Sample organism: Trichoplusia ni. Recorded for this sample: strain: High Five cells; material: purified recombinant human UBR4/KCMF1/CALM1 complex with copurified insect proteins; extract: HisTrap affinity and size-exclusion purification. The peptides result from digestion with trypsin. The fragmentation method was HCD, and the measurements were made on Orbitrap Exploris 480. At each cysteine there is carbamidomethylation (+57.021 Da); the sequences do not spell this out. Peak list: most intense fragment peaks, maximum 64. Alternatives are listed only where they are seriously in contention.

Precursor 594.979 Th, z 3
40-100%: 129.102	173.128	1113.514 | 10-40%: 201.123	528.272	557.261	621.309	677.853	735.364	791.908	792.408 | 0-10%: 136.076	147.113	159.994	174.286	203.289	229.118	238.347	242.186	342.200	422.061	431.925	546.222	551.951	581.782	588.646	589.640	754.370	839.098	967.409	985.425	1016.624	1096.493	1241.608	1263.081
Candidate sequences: {"SILDIKPFDRCQYK": "99%"}
Chemical formula: C80H127N21O23S; Calculated monoisotopic mass: 1781.9134 Da; Cleavages seen: 7 of 13; Protein: Uncharacterized protein LOC113505154 (LOC113505206, A0A7E5WTX0); Order not shown by the fragments: S1-I2, P7-D9, R10-Y13
Interpreted peaks: {"y(1)-H2O": 129.102, "immonium Y": 136.076, "y(1)": 147.113, "a(2)": 173.128, "b(2)": 201.123, "internal-LD": 229.118, "internal-IK": 242.186, "y(12)+++": 528.272, "y(8)++": 557.261, "y(9)++": 621.309, "y(10)++": 677.853, "y(11)++": 735.364, "y(5)": 754.370, "y(12)++": 791.908, "y(12)++ isotope": 792.408, "y(8)-NH3": 1096.493, "y(8)": 1113.514, "y(9)": 1241.608}